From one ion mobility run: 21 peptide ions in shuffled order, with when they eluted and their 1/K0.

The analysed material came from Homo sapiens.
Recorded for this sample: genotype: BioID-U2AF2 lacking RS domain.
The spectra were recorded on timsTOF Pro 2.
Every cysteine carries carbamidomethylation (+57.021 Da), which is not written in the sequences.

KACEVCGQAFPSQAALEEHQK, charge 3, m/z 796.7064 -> 1/K0 1.068, RT 45.9 min
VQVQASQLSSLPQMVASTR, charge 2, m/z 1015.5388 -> 1/K0 1.212, RT 77.0 min
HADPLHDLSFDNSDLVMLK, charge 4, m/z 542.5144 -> 1/K0 0.872, RT 81.7 min
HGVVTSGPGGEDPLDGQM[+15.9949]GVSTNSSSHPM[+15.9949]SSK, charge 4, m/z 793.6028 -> 1/K0 1.033, RT 43.6 min
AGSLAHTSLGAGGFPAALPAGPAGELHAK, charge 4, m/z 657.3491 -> 1/K0 1.008, RT 69.9 min
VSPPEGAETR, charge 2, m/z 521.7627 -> 1/K0 0.872, RT 30.2 min
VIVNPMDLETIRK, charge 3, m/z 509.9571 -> 1/K0 0.831, RT 66.5 min
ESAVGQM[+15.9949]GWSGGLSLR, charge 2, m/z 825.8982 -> 1/K0 1.077, RT 64.7 min
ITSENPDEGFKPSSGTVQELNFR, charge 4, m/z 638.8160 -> 1/K0 0.965, RT 64.0 min
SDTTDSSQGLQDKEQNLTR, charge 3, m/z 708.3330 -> 1/K0 0.922, RT 38.3 min
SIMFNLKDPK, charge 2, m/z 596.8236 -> 1/K0 0.988, RT 56.6 min
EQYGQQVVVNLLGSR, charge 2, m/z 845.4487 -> 1/K0 1.099, RT 77.1 min
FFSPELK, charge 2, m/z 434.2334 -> 1/K0 0.819, RT 56.7 min
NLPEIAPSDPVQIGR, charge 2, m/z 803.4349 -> 1/K0 1.036, RT 72.0 min
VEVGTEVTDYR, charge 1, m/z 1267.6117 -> 1/K0 1.422, RT 49.6 min
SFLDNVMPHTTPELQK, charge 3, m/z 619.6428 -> 1/K0 0.845, RT 74.0 min
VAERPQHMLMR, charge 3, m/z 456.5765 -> 1/K0 0.821, RT 30.0 min
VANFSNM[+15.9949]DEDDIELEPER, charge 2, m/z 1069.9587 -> 1/K0 1.178, RT 63.2 min
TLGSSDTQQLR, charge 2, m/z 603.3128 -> 1/K0 0.953, RT 34.2 min
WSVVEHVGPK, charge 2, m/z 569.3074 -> 1/K0 0.925, RT 44.9 min
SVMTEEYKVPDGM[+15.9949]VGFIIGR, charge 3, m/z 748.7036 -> 1/K0 0.919, RT 77.3 min